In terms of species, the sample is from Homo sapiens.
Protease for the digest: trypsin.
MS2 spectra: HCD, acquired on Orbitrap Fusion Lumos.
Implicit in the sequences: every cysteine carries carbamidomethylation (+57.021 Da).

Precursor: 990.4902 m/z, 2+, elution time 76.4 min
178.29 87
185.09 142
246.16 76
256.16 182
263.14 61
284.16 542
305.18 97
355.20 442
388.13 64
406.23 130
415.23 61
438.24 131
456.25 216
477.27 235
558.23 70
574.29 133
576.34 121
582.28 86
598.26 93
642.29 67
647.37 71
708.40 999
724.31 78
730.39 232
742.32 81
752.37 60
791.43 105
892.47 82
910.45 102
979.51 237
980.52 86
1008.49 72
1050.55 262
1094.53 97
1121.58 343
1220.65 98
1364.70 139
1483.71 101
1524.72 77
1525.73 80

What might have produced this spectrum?
[+42.0106]-AAVATCGSVAASTGSAVATASK
Match confidence: 99%

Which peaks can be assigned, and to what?
185.09 [b2+]; 256.16 [a3+]; 284.16 [b3+]; 305.18 [y3+]; 355.20 [b4+]; 406.23 [y4+]; 438.24 [b5-H2O+]; 456.25 [b5+]; 477.27 [y5+]; 576.34 [y6+]; 598.26 [b6-H2O+]; 647.37 [y7+]; 742.32 [b8-H2O+]; 791.43 [y9+]; 892.47 [y10+]; 979.51 [y11+]; 1050.55 [y12+]; 1121.58 [y13+]; 1220.65 [y14+]; 1364.70 [y16+]; 1524.72 [y17+]; 1525.73 [y17+ isotope]

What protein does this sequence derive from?
Elongator complex protein 4 (ELP4, Q96EB1), residues 2 to 23.

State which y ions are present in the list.
y3, y4, y5, y6, y7, y9, y10, y11, y12, y13, y14, y16 and y17.